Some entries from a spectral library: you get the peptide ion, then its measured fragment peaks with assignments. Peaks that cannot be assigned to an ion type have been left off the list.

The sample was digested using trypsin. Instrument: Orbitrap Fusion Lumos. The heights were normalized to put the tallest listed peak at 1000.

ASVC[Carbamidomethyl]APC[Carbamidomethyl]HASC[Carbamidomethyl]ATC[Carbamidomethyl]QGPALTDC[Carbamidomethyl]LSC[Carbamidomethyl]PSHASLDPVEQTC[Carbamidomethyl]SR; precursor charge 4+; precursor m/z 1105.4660
976.448/1000 (y8)
1291.588/199 (y11)
1362.632/156 (y12)
1091.473/142 (y9)
2203.924/113 (y19)
1351.109/103 (y24^2)
133.043/101 (imm(C(cam)))
651.290/89 (y5)
1272.505/81 (b12)
780.330/75 (y6)
1201.474/74 (b11)
1380.127/68 (y25^2+i)
240.134/66 (b3-18)
1930.845/65 (y17)
1267.068/60 (y22^2)
169.097/55 (int AP)
1041.414/53 (b10)
523.233/52 (y4)
883.352/51 (b8)
226.119/44 (int GPA)
110.071/41 (imm(H))
842.384/40 (y15^2)
1683.748/40 (y15)
959.429/37 (y8-17)
289.096/35 (int C[Carbamidomethyl]Q)
1373.539/35 (b13)
955.393/33 (b9+i)
1204.548/33 (y10)
954.397/32 (b9)
1355.518/30 (b13-18)
1379.613/30 (y25^2)
466.188/29 (int APC[Carbamidomethyl]H)
422.182/29 (y3)
232.074/28 (int C[Carbamidomethyl]A)
Match probability: 99%